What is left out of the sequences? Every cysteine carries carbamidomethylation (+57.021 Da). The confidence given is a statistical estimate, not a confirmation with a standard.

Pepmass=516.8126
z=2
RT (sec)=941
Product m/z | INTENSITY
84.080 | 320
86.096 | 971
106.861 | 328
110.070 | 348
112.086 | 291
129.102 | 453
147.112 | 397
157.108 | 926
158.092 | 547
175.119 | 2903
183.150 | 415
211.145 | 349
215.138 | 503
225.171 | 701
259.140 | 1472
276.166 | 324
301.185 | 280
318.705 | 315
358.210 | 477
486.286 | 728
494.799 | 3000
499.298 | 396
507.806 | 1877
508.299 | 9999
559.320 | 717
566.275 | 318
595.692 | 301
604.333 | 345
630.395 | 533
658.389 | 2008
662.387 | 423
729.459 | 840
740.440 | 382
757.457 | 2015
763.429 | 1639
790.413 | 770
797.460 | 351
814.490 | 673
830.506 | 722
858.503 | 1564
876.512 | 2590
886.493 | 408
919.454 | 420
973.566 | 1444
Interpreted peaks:
ion	m/z
immonium L/I	86.096
immonium R-17	112.086
y1-18	157.108
y1-17	158.092
y1	175.119
int LT	215.138
y2-17	259.140
y2	276.166
y3-17	358.210
parent-18(2+)	507.806
parent-17(2+)	508.299
b5	559.320
a6	630.395
b6	658.389
y6	662.387
a7	729.459
b7	757.457
y7	763.429
a8	830.506
b8	858.503
y8	876.512
Peptide matches: {"RLTSTVVTR": "very strong"}
Modifications: none | Elemental formula: C43H81N15O14 | Calculated monoisotopic mass: 1031.6087 Da | Matched intensity: 71% | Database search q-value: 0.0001 | Observed mass: 1031.611 Da

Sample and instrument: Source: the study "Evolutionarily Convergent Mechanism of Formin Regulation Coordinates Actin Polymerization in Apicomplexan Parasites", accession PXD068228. Derived from Toxoplasma gondii ME49. Conditions of this sample: strain: ME49; extract: in-gel tryptic digest. The digest was prepared with trypsin. Mass spectrometer: Orbitrap Eclipse.